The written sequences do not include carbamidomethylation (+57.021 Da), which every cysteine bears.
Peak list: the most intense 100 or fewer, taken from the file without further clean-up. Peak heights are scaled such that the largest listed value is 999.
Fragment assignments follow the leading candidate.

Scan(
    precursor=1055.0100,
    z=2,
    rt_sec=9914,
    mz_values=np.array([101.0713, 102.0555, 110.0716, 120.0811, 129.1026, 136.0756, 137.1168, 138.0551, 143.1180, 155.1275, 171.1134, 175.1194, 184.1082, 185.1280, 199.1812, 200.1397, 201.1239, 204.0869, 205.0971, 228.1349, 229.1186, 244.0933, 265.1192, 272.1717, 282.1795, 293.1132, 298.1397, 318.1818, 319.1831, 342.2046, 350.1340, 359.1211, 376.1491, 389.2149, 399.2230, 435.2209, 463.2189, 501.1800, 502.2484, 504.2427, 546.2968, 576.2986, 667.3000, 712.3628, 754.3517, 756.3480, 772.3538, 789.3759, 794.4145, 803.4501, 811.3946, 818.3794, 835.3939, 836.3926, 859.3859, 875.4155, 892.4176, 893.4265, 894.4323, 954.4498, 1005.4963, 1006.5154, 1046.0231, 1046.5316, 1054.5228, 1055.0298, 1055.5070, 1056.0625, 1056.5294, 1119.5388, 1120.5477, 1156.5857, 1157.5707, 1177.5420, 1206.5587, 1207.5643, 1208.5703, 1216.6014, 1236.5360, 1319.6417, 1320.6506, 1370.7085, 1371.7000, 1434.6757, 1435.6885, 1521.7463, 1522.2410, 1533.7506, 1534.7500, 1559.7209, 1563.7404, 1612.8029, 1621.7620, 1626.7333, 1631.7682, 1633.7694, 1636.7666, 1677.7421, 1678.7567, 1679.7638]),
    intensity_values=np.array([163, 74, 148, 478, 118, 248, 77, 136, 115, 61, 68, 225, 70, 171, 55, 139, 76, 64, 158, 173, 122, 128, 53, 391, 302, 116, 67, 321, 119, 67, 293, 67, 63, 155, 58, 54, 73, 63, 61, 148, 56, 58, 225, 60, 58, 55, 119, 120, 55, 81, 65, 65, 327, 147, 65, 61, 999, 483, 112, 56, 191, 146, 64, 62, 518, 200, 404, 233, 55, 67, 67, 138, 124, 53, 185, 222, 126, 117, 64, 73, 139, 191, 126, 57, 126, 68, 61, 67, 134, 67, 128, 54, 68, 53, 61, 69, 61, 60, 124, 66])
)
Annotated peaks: 389.2149 = y3 +NQK, 504.2427 = y4 +D, 667.3000 = y5 +Y, 835.3939 = y7 +PA, 892.4176 = y8 +G, 1005.4963 = y9 +I, 1207.5643 = y11 +SN(+0.98), 1320.6506 = y12 +L, 1435.6885 = y13 +D, 1563.7404 = y14 +Q, 1678.7567 = y15 +D, 205.0971 = b2 +FG, 318.1818 = b3 +L, 546.2968 = b5 +LD, 789.3759 = b7 +QD, 129.1026 = y1-H2O, 818.3794 = y7-NH3, 772.3538 = b7-NH3, 1046.0231 = p-H2O^2, 342.2046 = internal LLD, 350.1340 = internal AYD, 359.1211 = internal DQD, 399.2230 = internal GLLD, 101.0713 = immonium Q, 120.0811 = immonium F, 136.0756 = immonium Y, 319.1831 = b3 isotope, 836.3926 = y7 isotope, 893.4265 = y8 isotope, 894.4323 = y8 2nd isotope, 1046.5316 = p-H2O^2 isotope, 1208.5703 = y11 isotope, 1679.7638 = y15 isotope
Shortlist:
1. FGLLDQDLSN(+0.98)IGPAYDNQK (confidence 95%)
Mods: deamidation on N10 | Formula: C93H141N23O33 | Theoretical neutral mass: 2108.0062 Da | Precursor error: -0.4 ppm | Protein match: Set1/Ash2 histone methyltransferase complex subunit ASH2 (ASH2L, Q9UBL3) | Protein positions: 254-272 | Protein's organism: Homo sapiens | Order not shown by the fragments: F1-G2, S9-N10, P13-A14, N17-K19

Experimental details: Sample species: Homo sapiens. Sample conditions: material: formalin-fixed paraffin-embedded tumor tissue; clinical group: diffuse large B-cell lymphoma; mixed: patient tumor and super-SILAC cell line standard; extract: tryptic peptides, strong anion exchange fractionation. Protease: trypsin. Fragmented by HCD.